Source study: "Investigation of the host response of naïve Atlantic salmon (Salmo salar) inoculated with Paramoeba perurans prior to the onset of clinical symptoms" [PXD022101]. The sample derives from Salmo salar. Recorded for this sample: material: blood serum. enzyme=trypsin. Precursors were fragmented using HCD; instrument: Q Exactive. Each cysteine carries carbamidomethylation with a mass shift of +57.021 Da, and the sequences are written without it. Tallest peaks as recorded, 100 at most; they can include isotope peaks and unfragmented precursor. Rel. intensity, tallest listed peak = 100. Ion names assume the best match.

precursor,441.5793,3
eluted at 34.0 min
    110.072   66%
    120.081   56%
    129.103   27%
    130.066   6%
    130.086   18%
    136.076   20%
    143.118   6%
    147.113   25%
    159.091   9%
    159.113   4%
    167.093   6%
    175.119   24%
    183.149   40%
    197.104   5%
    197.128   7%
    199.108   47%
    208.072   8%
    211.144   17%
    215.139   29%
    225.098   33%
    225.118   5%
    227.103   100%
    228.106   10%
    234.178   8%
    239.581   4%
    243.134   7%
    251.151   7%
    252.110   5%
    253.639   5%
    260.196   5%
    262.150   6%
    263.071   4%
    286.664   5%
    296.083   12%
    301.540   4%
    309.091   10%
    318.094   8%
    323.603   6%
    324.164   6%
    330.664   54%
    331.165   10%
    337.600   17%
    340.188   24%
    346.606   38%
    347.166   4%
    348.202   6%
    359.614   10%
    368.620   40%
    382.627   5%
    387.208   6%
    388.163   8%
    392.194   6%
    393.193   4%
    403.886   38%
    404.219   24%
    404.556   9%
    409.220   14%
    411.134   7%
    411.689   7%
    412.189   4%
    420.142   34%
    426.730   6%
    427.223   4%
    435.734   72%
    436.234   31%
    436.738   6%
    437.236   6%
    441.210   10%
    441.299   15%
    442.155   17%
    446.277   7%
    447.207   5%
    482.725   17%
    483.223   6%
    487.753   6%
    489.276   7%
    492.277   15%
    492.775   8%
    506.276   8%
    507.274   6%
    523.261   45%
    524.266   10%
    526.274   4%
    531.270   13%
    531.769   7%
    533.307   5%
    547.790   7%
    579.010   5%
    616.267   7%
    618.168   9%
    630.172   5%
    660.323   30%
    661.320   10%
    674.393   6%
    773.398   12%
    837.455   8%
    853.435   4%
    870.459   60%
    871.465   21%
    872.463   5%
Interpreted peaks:
  227.103 int PE
  435.734 y7^2
  110.072 imm. H
  870.459 y7
  120.081 imm. F
  330.664 y5^2
  199.108 int PE-28
  523.261 y4
  183.149 a2
  403.886 y10^3
  436.234 y7^2+i
  660.323 y5
  215.139 int EI-28
  340.188 b3
  175.119 y1
  404.219 y10^3+i
  871.465 y7+i
  211.144 b2
  492.277 y8^2
  409.220 y3
  773.398 y6
  331.165 y5^2+i
  524.266 y4+i
  228.106 int PE+i
  404.556 y10^3+2i
  492.775 y8^2+i
  547.790 y9-18^2
  243.134 int EI
  251.151 int IH
  426.730 y7-18^2
  387.208 y6^2
  392.194 y3-17
  262.150 y2
  348.202 int PIH
  436.738 y7^2+2i
  437.236 int PEIP
  872.463 y7+2i
  252.110 int HN
  427.223 y7-17^2
  853.435 y7-17
Proposed sequence: LPEIPIHNFSR (99%)
PTMs: none
Elemental formula: C61H95N17O16
Theoretical neutral mass: 1321.7143 Da
Error: +1.4 ppm
Share of listed intensity explained: 60%
Backbone bonds with an ion: 10 of 10
Source protein: Filamin-A isoform X1 (LOC100380643, A0A1S3LGS3)
Precursor neutral mass: 1321.716 Da